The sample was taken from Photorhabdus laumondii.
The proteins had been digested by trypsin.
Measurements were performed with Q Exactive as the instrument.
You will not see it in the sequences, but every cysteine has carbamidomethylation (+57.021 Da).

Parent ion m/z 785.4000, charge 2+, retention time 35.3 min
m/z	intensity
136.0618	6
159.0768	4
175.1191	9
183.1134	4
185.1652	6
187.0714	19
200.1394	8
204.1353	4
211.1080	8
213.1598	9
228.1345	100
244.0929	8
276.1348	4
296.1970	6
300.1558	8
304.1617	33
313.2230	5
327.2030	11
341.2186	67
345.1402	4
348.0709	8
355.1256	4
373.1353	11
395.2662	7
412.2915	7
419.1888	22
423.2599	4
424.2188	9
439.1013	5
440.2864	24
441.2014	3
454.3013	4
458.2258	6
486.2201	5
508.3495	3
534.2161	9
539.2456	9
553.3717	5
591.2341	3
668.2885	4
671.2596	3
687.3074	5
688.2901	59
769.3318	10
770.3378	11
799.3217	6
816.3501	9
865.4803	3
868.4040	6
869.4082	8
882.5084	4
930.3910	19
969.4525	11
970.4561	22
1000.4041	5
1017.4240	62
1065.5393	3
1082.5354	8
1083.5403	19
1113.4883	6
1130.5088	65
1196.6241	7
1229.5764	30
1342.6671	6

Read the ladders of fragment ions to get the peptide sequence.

A neutral mass of 1568.785 Da follows from the precursor at m/z 785.4000 with charge 2+.

y ions read from the C-terminal end; the starting point is water plus a proton (19.018):
y1 175.1191: +156.1013 = R
y2 304.1617: +129.0426 = E
y3 419.1888: +115.0271 = D
y4 534.2161: +115.0273 = a mass that would fit D
y5 591.2341: +57.0180 = G
y6 688.2901: +97.0560 = P
y7 816.3501: +128.0600 = Q
y8 930.3910: +114.0409 = N
y9 1017.4240: +87.0330 = S
y10 1130.5088: +113.0848 = L/I
y11 1229.5764: +99.0676 = V
y12 1342.6671: +113.0907 = L/I
The whole peptide (MH+) lies 227.13 above the last y ion, matching a mass that would fit A + R, or L/I + N, or Q + V

b ladder (N-terminus first), start = proton (1.007):
b2 228.1345: +227.1272 = a mass that would fit A + R, or L/I + N, or Q + V
b3 341.2186: +113.0841 = L/I
b4 440.2864: +99.0678 = V
b5 553.3717: +113.0853 = L/I
b? 882.5084: +329.1367 = a stretch that the mass alone does not identify

Partial sequence: {227.1272}LVLSNQPG{115.0273}DER. L is written for L/I.

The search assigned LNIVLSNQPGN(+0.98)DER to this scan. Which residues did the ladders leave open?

LN weighs 227.127, for the gap of 227.1272.
N(+0.98) weighs 115.027, for the gap of 115.0273.
Its calculated mass is 1568.779 Da, and the precursor gives 1568.785.

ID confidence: 99%
Fragment ions: y1 = 175.1191 | y2 = 304.1617 | y3 = 419.1888 | y4 = 534.2161 | y5 = 591.2341 | y6 = 688.2901 | y7 = 816.3501 | y8 = 930.3910 | y9 = 1017.4240 | y10 = 1130.5088 | y11 = 1229.5764 | y12 = 1342.6671 | b2 = 228.1345 | b3 = 341.2186 | b4 = 440.2864 | b5 = 553.3717 | b8 = 882.5084 | y6-NH3 = 671.2596 | y7-NH3 = 799.3217 | y9-NH3 = 1000.4041 | y10-NH3 = 1113.4883 | b2-NH3 = 211.1080 | b4-NH3 = 423.2599 | b8-NH3 = 865.4803 | a2 = 200.1394 | a3 = 313.2230 | a4 = 412.2915 | IV-CO internal = 185.1652 | IV internal = 213.1598 | NIV internal = 327.2030